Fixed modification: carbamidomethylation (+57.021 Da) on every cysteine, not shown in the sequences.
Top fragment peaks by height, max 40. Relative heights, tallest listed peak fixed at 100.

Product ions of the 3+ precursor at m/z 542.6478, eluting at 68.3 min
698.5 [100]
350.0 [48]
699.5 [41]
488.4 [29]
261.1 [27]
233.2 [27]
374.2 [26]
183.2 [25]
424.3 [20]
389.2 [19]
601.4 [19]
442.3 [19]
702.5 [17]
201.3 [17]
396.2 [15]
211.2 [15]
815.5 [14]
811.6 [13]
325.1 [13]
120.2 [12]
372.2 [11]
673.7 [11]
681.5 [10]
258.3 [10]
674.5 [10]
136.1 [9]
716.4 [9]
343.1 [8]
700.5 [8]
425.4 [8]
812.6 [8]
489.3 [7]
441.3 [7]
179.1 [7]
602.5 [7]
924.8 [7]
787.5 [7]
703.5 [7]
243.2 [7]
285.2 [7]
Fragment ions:
136.1	imm. Y
201.3	a2
211.2	b2-18
258.3	a3 or y2-17
350.0	y6^2
372.2	y3-17
389.2	y3
424.3	b5-18
425.4	b5-18 13C
442.3	b5
488.4	y4
489.3	y4 13C
601.4	y5
602.5	y5 13C
681.5	y6-17
698.5	y6
702.5	b7
703.5	b7 13C
787.5	a8
811.6	y7
812.6	y7 13C
815.5	b8
924.8	y8
Peptide: EVGGVPYLLPLVNQK (confidence 99%)
Mods: none
Elemental formula: C76H124N18O21
Monoisotopic mass: 1624.9188 Da
Error: +1.7 ppm
Backbone bonds with an ion: 7 of 14
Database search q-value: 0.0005
Protein match: Ester hydrolase C11orf54 (C11orf54, Q9H0W9)
Protein positions: 61-75
Taxon: Homo sapiens
Residues whose order the peaks leave open: E1-V5, P6-Y7, N13-K15

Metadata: The sample material stems from Homo sapiens. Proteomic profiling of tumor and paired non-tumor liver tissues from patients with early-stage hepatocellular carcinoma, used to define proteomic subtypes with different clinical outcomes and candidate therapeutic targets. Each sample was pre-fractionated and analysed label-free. Peptides were produced with trypsin as the protease. Mass spectrometer Orbitrap Fusion, fragmentation HCD. MS2 resolution: low (0.5 m/z tolerance).